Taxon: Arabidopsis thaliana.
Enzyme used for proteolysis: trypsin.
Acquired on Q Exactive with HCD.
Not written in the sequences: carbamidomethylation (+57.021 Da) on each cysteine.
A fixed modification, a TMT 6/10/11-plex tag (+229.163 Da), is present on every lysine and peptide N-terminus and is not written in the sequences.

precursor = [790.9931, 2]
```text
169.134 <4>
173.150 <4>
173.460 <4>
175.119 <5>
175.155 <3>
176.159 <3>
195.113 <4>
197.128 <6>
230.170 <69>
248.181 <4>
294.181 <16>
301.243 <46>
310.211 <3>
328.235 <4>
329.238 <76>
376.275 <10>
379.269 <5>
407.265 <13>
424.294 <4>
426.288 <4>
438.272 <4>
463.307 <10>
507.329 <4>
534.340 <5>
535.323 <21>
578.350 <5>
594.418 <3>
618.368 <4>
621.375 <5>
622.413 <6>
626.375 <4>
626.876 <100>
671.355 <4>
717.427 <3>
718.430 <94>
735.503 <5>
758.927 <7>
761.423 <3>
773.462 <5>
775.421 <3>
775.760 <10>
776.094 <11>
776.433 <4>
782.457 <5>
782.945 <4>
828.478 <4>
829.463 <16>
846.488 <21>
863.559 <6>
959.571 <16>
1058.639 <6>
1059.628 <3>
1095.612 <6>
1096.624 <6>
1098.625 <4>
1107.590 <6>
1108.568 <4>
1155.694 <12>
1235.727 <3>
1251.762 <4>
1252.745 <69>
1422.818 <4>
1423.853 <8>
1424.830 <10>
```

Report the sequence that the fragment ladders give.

Precursor m/z 790.9931 at 2+ works out to 1579.972 Da neutral mass.

y series, C-terminal end first, starting from the mass of water plus a proton (19.018):
y1 376.275: +357.257 = K(+229.16)
y2 463.307: +87.032 = S
y3 534.340: +71.033 = A
y4 621.375: +87.035 = S
y5 718.430: +97.055 = P
y6 846.488: +128.058 = Q
y7 959.571: +113.083 = L/I
y8 1058.639: +99.068 = V
y9 1155.694: +97.055 = P
y10 1252.745: +97.051 = P
MH+ exceeds the last y ion by 328.23, corresponding to V with the terminal +229.16

Reading from the N-terminal end, the b series starts at a proton (1.007):
b1 329.238: +328.231 = V with the terminal +229.16
b2 426.288: +97.050 = P
b4 622.413: +196.125 = a gap, perhaps P + V
b5 735.503: +113.090 = L/I
b6 863.559: +128.056 = Q

The sequence assigned to this spectrum is VPPVIQPSASK, and its computed mass is 1579.970 Da. Telling L from I takes more than these masses.

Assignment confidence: very high, 99%
Peaks accounted for: 376.275 = y1; 463.307 = y2; 534.340 = y3; 621.375 = y4; 718.430 = y5; 846.488 = y6; 959.571 = y7; 1058.639 = y8; 1155.694 = y9; 578.350 = y9 2+; 1252.745 = y10; 626.876 = y10 2+; 329.238 = b1; 426.288 = b2; 622.413 = b4; 735.503 = b5; 863.559 = b6; 828.478 = y6-H2O; 829.463 = y6-NH3; 1235.727 = y10-NH3; 618.368 = y10-NH3 2+; 301.243 = a1; 594.418 = a4; 169.134 = int(PV-CO); 195.113 = int(PP); 197.128 = int(PV); 294.181 = int(PPV); 310.211 = int(PVI); 407.265 = int(PPVI); 438.272 = int(PVIQ); 535.323 = int(PPVIQ); 230.170 = tag ion